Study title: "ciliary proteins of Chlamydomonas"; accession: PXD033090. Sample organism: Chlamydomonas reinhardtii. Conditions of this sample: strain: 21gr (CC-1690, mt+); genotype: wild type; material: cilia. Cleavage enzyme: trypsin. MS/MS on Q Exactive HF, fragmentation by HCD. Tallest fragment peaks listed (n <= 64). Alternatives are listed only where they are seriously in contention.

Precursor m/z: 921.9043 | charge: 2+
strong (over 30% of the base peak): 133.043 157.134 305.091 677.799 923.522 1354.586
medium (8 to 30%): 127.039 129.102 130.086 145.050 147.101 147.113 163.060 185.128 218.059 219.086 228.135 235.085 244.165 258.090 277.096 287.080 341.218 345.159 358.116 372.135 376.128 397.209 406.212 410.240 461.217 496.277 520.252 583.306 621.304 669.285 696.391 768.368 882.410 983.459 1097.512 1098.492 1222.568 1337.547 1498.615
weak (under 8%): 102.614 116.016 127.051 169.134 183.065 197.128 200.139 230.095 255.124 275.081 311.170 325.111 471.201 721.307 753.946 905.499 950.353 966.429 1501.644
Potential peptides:
1) AIC(+57.02)GSPC(+57.02)NTNFTNC(+57.02)VK	99%
Elemental formula: C74H119N23O26S3
Calculated monoisotopic mass: 1841.7859 Da
Precursor error: +4.4 ppm
Intensity explained: 55%
Bonds covered: 12 of 15
Peptide ends: one end was not made by the enzyme
Annotated peaks: imm(C(cam)) 133.043; int C(+57.02)GS 305.091; y11 1354.586; y11²⁺ 677.799; a2 157.134; y1 147.113; y5 621.304; int C(+57.02)GS-H2O 287.080; b2 185.128; int C(+57.02)NT-H2O 358.116; b3 345.159; int C(+57.02)NT 376.128; y11-NH3 1337.547; y11-NH3²⁺ 669.285; y6 768.368; y4 520.252; y3 406.212; y8 983.459; y13 1498.615; y7 882.410; y1-NH3 130.086; y9 1097.512; y1-H2O 129.102; int PC(+57.02)N 372.135; y12²⁺ 721.307; y8-NH3 966.429; b5-H2O 471.201